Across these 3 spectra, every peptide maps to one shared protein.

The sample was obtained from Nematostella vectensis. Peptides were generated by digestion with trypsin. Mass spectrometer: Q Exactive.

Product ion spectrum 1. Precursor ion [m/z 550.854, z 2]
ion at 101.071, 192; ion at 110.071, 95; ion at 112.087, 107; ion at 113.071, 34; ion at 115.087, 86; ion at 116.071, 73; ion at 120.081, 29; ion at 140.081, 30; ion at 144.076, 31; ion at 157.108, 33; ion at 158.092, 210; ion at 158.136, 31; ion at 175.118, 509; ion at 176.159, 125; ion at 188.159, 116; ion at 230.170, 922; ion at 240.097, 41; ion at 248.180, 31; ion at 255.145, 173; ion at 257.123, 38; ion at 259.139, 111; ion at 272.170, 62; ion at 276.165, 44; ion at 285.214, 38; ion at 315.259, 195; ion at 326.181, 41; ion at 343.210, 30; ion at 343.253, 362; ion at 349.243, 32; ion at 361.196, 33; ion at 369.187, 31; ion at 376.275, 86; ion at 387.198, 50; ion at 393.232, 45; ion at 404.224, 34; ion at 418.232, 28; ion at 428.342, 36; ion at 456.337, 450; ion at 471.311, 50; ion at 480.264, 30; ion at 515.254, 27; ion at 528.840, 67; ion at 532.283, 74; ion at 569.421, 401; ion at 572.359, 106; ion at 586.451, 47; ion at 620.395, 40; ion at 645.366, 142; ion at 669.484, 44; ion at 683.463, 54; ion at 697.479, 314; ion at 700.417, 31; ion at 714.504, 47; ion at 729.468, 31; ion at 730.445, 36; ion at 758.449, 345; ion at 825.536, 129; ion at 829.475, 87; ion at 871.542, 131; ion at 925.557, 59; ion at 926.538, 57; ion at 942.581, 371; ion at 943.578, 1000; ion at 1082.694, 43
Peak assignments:
175.118  y1 +R
276.165  y2 +T
404.224  y3 +Q
532.283  y4 +Q
645.366  y5 +L
758.449  y6 +L
343.253  b1 +(tmt)-L
456.337  b2 +L
569.421  b3 +L
697.479  b4 +Q
825.536  b5 +Q
157.108  y1-H2O
158.092  y1-NH3
259.139  y2-NH3
387.198  y3-NH3
515.254  y4-NH3
315.259  a1
428.342  a2
669.484  a4
257.123  int. QQ
101.071  immonium Q
112.087  immonium R-NH3
230.170  cleaved tag
Possible identities:
1. (tmt)-LLLQQTR (99%)

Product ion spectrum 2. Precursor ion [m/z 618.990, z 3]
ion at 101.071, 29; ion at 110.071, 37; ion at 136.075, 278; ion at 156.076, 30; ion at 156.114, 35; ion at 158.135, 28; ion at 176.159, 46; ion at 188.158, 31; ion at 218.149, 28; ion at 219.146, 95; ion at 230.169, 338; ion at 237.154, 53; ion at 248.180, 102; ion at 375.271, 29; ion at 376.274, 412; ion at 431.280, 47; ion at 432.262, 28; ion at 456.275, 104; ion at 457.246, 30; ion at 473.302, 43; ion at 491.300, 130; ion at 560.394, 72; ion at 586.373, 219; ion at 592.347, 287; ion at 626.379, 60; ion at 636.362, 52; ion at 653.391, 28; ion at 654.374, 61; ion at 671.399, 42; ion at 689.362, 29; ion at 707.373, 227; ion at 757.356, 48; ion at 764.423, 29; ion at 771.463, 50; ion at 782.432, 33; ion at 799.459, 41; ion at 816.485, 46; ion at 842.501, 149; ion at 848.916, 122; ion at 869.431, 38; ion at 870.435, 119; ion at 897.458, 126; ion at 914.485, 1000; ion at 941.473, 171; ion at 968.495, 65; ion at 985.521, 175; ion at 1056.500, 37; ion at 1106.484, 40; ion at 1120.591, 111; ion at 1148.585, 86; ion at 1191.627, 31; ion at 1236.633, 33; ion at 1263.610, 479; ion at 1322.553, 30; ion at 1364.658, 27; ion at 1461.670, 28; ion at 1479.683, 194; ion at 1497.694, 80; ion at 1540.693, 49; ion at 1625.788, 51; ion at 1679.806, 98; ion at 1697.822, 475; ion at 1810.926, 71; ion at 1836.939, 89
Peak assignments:
376.274  y1 +K(tmt)
491.300  y2 +D
592.347  y3 +T
707.373  y4 +D
870.435  y5 +Y
941.473  y6 +A
1056.500  y7 +D
473.302  b2 +(tmt)-SR
237.154  b2++
671.399  b4 +PT
799.459  b5 +Q
914.485  b6 +D
985.521  b7 +A
1148.585  b8 +Y
1263.610  b9 +D
1364.658  b10 +T
1479.683  b11 +D
689.362  y4-H2O
456.275  b2-NH3
653.391  b4-H2O
654.374  b4-NH3
782.432  b5-NH3
897.458  b6-NH3
968.495  b7-NH3
1461.670  b11-H2O
771.463  a5
1120.591  a8
101.071  immonium Q
136.075  immonium Y
230.169  cleaved tag
Possible identities:
1. (tmt)-SRPTQDAYDTDK(tmt) (99%)

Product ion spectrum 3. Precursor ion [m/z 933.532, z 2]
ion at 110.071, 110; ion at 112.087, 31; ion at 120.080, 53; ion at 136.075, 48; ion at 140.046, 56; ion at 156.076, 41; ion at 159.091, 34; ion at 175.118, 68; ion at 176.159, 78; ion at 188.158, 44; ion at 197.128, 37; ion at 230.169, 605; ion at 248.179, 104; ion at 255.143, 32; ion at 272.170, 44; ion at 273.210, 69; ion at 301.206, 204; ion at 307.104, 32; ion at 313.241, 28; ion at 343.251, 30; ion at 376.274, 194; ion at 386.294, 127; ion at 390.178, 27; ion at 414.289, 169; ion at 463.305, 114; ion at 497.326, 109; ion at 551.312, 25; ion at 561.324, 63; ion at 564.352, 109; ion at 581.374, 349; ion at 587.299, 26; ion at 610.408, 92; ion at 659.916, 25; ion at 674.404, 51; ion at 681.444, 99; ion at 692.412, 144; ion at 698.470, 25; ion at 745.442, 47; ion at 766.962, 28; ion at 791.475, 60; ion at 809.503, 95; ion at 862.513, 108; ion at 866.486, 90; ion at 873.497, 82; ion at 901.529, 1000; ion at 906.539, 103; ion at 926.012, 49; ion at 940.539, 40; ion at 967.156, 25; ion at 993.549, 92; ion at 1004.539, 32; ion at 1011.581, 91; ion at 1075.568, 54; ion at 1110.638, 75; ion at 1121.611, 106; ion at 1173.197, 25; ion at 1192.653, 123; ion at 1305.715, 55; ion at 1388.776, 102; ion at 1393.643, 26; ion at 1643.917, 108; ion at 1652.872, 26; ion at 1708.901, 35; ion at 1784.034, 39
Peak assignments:
376.274  y1 +K(tmt)
463.305  y2 +S
564.352  y3 +T
692.412  y4 +Q
791.475  y5 +V
862.513  y6 +A
993.549  y7 +M
1121.611  y8 +Q
1192.653  y9 +A
1305.715  y10 +L
301.206  b1 +(tmt)-A
414.289  b2 +I
561.324  b3 +M(ox)
674.404  b4 +L
745.442  b5 +A
873.497  b6 +Q
1004.539  b7 +M
1075.568  b8 +A
1388.776  y11-CH4SO
497.326  b3-CH4SO
610.408  b4-CH4SO
681.444  b5-CH4SO
809.503  b6-CH4SO
940.539  b7-CH4SO
1011.581  b8-CH4SO
273.210  a1
386.294  a2
901.529  precursor-CH4SO++
230.169  cleaved tag
Possible identities:
1. (tmt)-AIM(ox)LAQMAVQTSK(tmt) (99%)

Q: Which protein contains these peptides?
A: Vesicle-fusing ATPase (NEMVEDRAFT_v1g171134, A7SJ74).

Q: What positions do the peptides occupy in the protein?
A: SRPTQDAYDTDK (104-115), LLLQQTR (522-528), AIMLAQMAVQTSK (709-721).

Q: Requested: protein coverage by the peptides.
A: The coverage comes to 32 of 743 residues, or 4%.